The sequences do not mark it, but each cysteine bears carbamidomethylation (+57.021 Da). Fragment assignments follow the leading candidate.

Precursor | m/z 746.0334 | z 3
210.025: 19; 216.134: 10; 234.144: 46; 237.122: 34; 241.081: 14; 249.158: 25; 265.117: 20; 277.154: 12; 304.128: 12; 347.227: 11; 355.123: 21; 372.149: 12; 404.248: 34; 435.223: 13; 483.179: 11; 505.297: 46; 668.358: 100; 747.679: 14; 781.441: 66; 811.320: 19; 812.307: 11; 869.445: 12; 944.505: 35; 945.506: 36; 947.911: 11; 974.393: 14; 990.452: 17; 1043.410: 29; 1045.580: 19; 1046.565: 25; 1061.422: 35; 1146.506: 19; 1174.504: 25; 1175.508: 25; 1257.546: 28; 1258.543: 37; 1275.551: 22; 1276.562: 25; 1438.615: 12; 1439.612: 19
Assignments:
| m/z | ion |
|---|---|
| 234.144 | y2 +SK |
| 347.227 | y3 +L |
| 404.248 | y4 +G |
| 505.297 | y5 +T |
| 668.358 | y6 +Y |
| 781.441 | y7 +I |
| 944.505 | y8 +Y |
| 372.149 | b3 +QEN |
| 216.134 | y2-H2O |
| 241.081 | b2-NH3 |
| 355.123 | b3-NH3 |
| 483.179 | b4-NH3 |
| 974.393 | b8-NH3 |
| 1061.422 | b9-NH3 |
| 1174.504 | b10-NH3 |
| 1275.551 | b11-NH3 |
| 1438.615 | b12-NH3 |
| 237.122 | int(TY-CO) |
| 249.158 | int(YI-CO) |
| 265.117 | int(TY) |
| 277.154 | int(YI) |
| 435.223 | int(IYTG) |
| 945.506 | y8 13C |
| 1175.508 | b10-NH3 13C |
| 1276.562 | b11-NH3 13C |
| 1439.612 | b12-NH3 13C |
Likeliest peptide: QENQDGRYSLTYIYTGLSK
Confidence: fairly high, 90%
Mods: none | Molecular formula: C98H150N26O34 | Monoisotopic mass: 2235.0808 Da | Bond coverage: 8 of 18 | Protein: Zinc-alpha-2-glycoprotein (AZGP1, P25311) | Protein's organism: Homo sapiens

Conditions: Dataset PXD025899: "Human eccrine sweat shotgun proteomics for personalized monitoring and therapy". The sample was prepared from Homo sapiens. Sample details: run type: pooled QC. The digest was prepared with trypsin. Note that the data were acquired on Q Exactive Plus with HCD fragmentation.